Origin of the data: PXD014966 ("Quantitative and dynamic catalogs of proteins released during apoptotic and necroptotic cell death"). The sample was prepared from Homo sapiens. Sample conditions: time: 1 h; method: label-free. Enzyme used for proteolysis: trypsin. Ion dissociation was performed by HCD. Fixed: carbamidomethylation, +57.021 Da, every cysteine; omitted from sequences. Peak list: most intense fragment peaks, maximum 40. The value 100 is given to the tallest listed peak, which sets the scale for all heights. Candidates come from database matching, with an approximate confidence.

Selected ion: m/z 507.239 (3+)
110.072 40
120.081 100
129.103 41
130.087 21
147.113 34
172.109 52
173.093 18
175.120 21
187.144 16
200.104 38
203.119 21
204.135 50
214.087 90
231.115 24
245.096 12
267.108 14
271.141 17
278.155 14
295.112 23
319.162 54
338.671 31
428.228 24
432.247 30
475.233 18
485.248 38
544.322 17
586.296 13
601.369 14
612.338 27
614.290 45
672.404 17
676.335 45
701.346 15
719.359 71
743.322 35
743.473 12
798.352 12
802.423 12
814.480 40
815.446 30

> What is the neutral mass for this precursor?
Result 1518.695 Da; calc: (m/z − 1.00728) × 3.

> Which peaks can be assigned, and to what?
147.113 y1; 319.162 y3; 432.247 y4; 676.335 y6; 338.671 y6++; 428.228 b4; 485.248 b5; 614.290 b6; 129.103 y1-H2O; 130.087 y1-NH3; 612.338 y6-CH4SO; 586.296 a6

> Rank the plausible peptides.
RVGN(+0.98)GEETPM(+15.99)IGDK
Probability: 0.95
Could also be: none in contention

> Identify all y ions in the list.
y1, y3, y4 and y6.

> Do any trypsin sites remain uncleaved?
Cleavage was missed after R1, for a total of 1.